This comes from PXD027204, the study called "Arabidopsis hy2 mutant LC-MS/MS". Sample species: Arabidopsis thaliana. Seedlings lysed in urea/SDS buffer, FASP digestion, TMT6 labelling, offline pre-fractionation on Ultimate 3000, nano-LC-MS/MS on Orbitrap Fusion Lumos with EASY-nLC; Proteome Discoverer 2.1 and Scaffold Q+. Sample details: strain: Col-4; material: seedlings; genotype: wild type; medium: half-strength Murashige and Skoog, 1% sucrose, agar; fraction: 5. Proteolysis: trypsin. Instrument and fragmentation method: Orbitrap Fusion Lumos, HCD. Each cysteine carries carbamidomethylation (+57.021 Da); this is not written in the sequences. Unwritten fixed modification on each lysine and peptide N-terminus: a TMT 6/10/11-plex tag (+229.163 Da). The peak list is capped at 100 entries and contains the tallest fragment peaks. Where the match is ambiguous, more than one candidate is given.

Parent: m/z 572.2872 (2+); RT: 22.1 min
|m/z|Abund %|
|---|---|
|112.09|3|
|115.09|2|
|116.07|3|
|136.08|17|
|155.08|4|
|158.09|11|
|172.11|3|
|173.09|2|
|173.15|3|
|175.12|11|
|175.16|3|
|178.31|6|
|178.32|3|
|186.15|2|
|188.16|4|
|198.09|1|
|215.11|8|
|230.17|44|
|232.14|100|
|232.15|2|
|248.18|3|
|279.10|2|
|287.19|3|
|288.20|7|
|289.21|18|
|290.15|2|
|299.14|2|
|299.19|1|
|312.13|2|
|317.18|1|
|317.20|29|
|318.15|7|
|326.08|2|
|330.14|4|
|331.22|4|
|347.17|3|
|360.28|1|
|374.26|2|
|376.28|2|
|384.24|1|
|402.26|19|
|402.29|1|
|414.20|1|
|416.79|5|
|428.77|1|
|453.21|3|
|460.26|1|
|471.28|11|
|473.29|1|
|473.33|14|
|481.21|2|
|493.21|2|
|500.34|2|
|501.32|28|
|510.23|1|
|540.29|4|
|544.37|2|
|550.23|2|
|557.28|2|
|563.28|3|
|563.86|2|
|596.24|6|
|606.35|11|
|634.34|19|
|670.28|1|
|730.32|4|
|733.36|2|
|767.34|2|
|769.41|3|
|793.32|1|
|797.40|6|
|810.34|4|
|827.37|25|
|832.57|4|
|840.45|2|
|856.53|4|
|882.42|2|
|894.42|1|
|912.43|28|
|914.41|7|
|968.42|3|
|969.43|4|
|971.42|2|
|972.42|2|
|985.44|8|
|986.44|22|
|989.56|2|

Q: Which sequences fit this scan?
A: SPGYYDGR
Assignment confidence: near certain, 99%

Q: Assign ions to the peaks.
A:
y2+ 232.14
whole tag 230.17
b1+ 317.20
b6+ 912.43
y7+ 827.37
b4+ 634.34
a1+ 289.21
imm. Y 136.08
y1-NH3+ 158.09
y1+ 175.12
b3+ 471.28
a4+ 606.35
y2-NH3+ 215.11
PGY internal 318.15
PGYYD internal 596.24
b5+ 797.40
y7-NH3+ 810.34
y6+ 730.32
y3-NH3+ 330.14
PG internal 155.08
imm. R-NH3 112.09
p-H2O++ 563.28
a5+ 769.41
y3+ 347.17
YD internal 279.10
y4-NH3+ 493.21
PGYY internal 481.21
y4+ 510.23
b6-H2O+ 894.42

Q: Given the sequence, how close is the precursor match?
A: The calculated m/z comes out at 572.2852, for an error of +3.4 ppm.